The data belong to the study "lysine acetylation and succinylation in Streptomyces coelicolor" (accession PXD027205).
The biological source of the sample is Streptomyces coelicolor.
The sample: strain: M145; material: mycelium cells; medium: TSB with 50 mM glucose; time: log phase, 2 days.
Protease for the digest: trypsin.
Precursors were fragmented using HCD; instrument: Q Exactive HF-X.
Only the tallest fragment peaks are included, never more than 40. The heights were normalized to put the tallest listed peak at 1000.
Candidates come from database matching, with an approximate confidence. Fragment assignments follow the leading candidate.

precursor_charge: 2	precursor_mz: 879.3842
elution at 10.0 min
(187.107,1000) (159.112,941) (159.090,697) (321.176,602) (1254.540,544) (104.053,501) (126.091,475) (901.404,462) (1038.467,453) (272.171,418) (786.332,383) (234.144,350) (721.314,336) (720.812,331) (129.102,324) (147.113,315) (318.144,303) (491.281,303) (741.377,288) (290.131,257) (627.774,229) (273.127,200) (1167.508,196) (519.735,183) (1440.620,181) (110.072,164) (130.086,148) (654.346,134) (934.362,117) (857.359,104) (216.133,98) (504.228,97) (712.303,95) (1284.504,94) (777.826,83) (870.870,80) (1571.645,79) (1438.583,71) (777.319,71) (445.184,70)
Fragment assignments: y1 +K = 147.11; y2 +S = 234.14; y3 +S = 321.18; y4 +K(ac) = 491.28; y5 +Y = 654.35; y6 +S = 741.38; y7 +C(cam) = 901.40; y8 +H = 1038.47; y8 2+ = 519.74; y9 +E = 1167.51; y10 +S = 1254.54; y10 2+ = 627.77; y11 +W = 1440.62; y11 2+ = 720.81; y12 +M = 1571.65; y12 2+ = 786.33; b2 +SV = 187.11; b3 +M = 318.14; b4 +W = 504.23; b7 +SEH = 857.36; y1-H2O = 129.10; y1-NH3 = 130.09; y2-H2O = 216.13; y11-NH3 2+ = 712.30; y12-NH3 2+ = 777.83; a2 = 159.11; precursor-NH3 2+ = 870.87; M immonium = 104.05; H immonium = 110.07; K(ac)-NH3 immonium = 126.09; W immonium = 159.09; y11 2+ isotope = 721.31
Rank 1: SVMWSEHC(cam)SYK(ac)SSK - very high, 99%
Modifications: carbamidomethylation on C8 and acetylation on K11
Elemental formula: C75H112N20O25S2
Theoretical neutral mass: 1756.7549 Da
Intensity explained: 89%
Backbone bonds with an ion: 12 of 13
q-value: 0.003
Protein match: Phosphoribosylformylglycinamidine synthase subunit PurL (purL, Q9RKK5)
Organism: Streptomyces coelicolor
Peptide ends: one end was not made by the enzyme